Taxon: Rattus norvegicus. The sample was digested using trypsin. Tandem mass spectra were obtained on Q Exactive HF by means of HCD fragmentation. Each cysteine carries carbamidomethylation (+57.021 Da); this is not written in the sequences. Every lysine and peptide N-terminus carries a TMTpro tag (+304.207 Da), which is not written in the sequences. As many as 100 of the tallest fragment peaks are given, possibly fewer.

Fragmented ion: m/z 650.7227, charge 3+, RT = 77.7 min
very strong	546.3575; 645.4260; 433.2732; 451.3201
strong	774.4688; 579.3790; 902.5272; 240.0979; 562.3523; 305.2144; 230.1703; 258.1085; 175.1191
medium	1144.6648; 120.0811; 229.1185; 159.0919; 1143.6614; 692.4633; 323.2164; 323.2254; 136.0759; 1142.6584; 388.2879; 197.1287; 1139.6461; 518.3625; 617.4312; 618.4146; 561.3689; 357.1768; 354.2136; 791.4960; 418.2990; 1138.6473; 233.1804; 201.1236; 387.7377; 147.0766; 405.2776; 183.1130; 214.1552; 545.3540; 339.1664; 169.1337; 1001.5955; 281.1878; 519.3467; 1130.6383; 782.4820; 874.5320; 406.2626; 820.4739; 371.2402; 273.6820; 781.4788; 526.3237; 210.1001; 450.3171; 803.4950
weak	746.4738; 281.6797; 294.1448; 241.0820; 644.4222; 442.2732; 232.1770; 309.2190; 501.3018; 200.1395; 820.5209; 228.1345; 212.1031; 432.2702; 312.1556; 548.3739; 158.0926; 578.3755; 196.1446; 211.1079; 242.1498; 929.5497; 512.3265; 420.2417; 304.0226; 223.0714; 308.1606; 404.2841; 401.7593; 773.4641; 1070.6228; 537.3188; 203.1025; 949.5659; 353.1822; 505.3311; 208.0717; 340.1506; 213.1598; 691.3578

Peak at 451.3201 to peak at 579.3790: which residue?
The step is 128.0589; glutamine (Q) has residue mass 128.0586 and matches it.

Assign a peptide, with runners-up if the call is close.
* QLVEQVEQIQK [near certain, 99%]

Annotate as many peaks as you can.
QV-CO internal 200.14
VE-CO internal 201.12
VE-H2O internal 211.11
LV internal 213.16
QI-CO internal 214.16
QV internal 228.13
VE internal 229.12
EQ-H2O internal 240.10
QI internal 242.15
EQ internal 258.11
y2-NH3 2+ 281.68
intact tag 305.21
VEQ-H2O internal 339.17
VEQ internal 357.18
a1 405.28
b1 433.27
y1 451.32
a2 518.36
b2 546.36
y2-H2O 561.37
y2-NH3 562.35
y2 579.38
a3 617.43
b3 645.43
y3 692.46
a4 746.47
b4 774.47
y4-NH3 803.50
y4 820.52
a5 874.53
b5 902.53
y5 949.57
b6 1001.60
b7 1130.64

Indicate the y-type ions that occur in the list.
y1, y2, y3, y4 and y5.

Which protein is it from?
Transmembrane emp24 domain-containing protein 9 (Tmed9, Q5I0E7), residues 170 to 180.